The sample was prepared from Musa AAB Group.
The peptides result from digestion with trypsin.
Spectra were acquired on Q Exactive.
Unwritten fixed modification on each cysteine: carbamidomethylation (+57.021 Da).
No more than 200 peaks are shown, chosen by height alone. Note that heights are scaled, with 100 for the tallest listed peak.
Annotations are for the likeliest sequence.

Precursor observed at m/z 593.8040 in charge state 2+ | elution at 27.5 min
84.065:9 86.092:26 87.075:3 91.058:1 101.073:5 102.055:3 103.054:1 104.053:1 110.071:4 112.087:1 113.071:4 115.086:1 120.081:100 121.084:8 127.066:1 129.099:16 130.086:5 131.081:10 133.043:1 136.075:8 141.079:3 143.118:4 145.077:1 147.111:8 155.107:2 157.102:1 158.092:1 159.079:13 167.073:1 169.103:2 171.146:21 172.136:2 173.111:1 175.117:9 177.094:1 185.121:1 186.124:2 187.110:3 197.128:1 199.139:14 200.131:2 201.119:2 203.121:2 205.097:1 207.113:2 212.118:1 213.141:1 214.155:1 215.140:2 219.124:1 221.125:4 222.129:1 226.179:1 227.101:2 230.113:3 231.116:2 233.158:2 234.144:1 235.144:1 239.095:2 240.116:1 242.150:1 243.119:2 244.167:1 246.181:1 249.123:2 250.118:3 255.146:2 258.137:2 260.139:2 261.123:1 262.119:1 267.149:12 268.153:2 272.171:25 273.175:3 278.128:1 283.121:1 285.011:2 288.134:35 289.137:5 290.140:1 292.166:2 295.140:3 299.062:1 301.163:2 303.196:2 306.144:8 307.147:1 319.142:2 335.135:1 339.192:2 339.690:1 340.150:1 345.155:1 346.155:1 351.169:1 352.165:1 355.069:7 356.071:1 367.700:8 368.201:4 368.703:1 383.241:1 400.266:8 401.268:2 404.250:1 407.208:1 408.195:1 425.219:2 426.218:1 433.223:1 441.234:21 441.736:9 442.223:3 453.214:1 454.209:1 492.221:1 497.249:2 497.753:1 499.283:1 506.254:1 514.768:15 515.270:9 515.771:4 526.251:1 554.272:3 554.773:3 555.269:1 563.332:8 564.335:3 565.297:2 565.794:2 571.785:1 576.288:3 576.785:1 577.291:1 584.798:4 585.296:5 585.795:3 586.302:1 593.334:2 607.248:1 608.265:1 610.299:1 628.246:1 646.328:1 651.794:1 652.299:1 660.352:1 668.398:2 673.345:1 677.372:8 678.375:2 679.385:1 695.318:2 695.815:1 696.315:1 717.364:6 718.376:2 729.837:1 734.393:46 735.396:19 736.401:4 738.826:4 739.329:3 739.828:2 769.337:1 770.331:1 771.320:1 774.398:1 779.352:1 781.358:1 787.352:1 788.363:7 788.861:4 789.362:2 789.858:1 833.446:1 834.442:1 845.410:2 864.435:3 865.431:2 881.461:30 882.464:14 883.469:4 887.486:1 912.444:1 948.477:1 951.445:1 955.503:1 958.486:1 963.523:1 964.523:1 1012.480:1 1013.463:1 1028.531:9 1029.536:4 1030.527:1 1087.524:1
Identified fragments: 112.087 = imm. R-NH3 | 120.081 = imm. F | 121.084 = imm. F+i | 131.081 = a2 | 136.075 = imm. Y | 158.092 = y1-NH3 | 159.079 = b2 | 175.117 = y1 | 205.097 = internal FG | 249.123 = internal TF | 255.146 = y2-NH3 | 272.171 = y2 | 273.175 = y2+i | 288.134 = b3-H2O | 289.137 = b3-H2O+i | 290.140 = b3-H2O+2i | 292.166 = internal YK | 306.144 = b3 | 307.147 = b3+i | 319.142 = internal FGN | 335.135 = internal GNY | 339.192 = y5(2+) | 339.690 = y5(2+)+i | 352.165 = internal FFG | 367.700 = y6(2+) | 368.201 = y6(2+)+i | 368.703 = y6(2+)+2i | 383.241 = y3-NH3 | 400.266 = y3 | 401.268 = y3+i | 425.219 = a4 | 441.234 = y7(2+) | 441.736 = y7(2+)+i | 453.214 = b4 | 492.221 = b5-H2O | 506.254 = y8-NH3(2+) | 514.768 = y8(2+) | 515.270 = y8(2+)+i | 515.771 = y8(2+)+2i | 563.332 = y4 | 564.335 = y4+i | 565.297 = y9(2+) | 565.794 = y9(2+)+i | 584.798 = precursor-H2O(2+) | 585.296 = precursor-H2O(2+)+i | 585.795 = precursor-H2O(2+)+2i | 586.302 = precursor-H2O(2+)+3i | 607.248 = b6-NH3 | 677.372 = y5 | 678.375 = y5+i | 679.385 = y5+2i | 717.364 = y6-NH3 | 734.393 = y6 | 735.396 = y6+i | 736.401 = y6+2i | 864.435 = y7-NH3 | 865.431 = y7-NH3+i | 881.461 = y7 | 882.464 = y7+i | 883.469 = y7+2i | 1012.480 = b9 | 1028.531 = y8 | 1029.536 = y8+i
Assignment: GTFFGNYKPR
P(correct): 99%
Modified residues: none
Molecular formula: C56H79N15O14
Theoretical neutral mass: 1185.5931 Da
Precursor mass error: +0.3 ppm
Cleavages seen: 9 of 9
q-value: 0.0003
Neutral mass: 1185.593 Da